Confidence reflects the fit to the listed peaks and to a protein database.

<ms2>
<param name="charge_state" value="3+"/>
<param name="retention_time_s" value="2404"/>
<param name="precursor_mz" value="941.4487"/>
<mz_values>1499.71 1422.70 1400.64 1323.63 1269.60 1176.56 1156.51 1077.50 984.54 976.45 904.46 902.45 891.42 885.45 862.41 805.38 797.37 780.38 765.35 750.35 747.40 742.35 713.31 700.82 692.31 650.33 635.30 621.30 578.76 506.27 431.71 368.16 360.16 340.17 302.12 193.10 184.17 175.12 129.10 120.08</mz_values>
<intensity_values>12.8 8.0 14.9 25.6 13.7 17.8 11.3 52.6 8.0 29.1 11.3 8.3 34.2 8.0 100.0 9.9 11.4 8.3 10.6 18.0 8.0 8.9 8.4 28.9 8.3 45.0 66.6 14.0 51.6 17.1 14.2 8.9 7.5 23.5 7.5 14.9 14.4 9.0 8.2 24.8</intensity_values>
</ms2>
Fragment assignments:
  862.41 y8
  635.30 b10^2
  1077.50 y10
  578.76 b9^2
  650.33 b5
  891.42 y16^2
  976.45 y9
  700.82 b11^2
  1323.63 y12
  120.08 immonium F
  750.35 b12^2
  1176.56 y11
  506.27 y4
  1400.64 b11
  431.71 y8^2
  1269.60 b10
  1499.71 b12
  797.37 b6
  1156.51 b9
  765.35 y7
  175.12 y1
  692.31 b11-NH3^2
  1422.70 y13
  360.16 internal-PFD
  302.12 internal-PGM(ox)
Best hit: YFK(cam)PGM(ox)PFDLMVFVTNPDGSPAYR - 25% / (cam)-YFKPGM(ox)PFDLMVFVTNPDGSPAYR - 25%
The site of the modification is ambiguous.
Measured neutral mass: 2821.324 Da

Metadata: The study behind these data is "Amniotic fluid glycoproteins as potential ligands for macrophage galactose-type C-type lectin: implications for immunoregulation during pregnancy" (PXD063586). Organism of origin: Homo sapiens. The sample: material: amniotic fluid. Peptides were generated by digestion with trypsin. Instrument = Orbitrap Exploris 480.